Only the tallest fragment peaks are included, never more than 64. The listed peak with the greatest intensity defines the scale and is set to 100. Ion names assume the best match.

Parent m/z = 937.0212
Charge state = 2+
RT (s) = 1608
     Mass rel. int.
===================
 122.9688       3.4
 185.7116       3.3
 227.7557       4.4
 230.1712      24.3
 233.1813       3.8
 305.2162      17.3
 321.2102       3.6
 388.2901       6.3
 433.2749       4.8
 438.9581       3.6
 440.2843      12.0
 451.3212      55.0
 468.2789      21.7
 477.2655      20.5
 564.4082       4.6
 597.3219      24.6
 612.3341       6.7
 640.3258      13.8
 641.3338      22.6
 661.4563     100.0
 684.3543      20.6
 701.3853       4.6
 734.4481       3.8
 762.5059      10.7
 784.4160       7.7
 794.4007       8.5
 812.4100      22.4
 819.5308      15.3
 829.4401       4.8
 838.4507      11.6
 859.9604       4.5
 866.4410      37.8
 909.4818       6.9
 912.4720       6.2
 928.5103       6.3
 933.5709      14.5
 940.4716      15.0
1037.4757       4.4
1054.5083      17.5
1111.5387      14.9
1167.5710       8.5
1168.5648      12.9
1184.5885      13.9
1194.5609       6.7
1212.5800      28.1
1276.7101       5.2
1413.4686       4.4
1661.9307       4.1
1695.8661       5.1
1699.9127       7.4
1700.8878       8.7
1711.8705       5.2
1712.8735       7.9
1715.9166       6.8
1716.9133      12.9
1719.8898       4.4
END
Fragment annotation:
661.4563	y3
451.3212	y1
1212.5800	b8
597.3219	b2
812.4100	b4
468.2789	b1
684.3543	b3
1054.5083	b6
305.2162	cleaved tag
819.5308	y5
940.4716	b5
1111.5387	b7
933.5709	y6
1184.5885	a8
440.2843	a1
762.5059	y4
794.4007	b4-H2O
784.4160	a4
1194.5609	b8-H2O
928.5103	parent-NH3 2+
912.4720	a5
1276.7101	y9
564.4082	y2
1037.4757	b6-NH3
Matches: {"(tmtpro)-YESQQNGTPLK(tmtpro)": "almost certain"}
Mods: a TMTpro tag on the N-terminus and a TMTpro tag on K11
Molecular formula: C70[13C]14H135N17[15N]4O26
Monoisotopic mass: 1872.0238 Da
Error: +2.1 ppm
Share of listed intensity explained: 62%
Protein: Protein PRRC2B (PRRC2B, Q5JSZ5)
Residues: 1456-1466
Order not shown by the fragments: none

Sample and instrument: Sampled organism(s): Homo sapiens. Experimental condition: material: cells. Protein digestion was performed with trypsin. How were the ions fragmented? By HCD.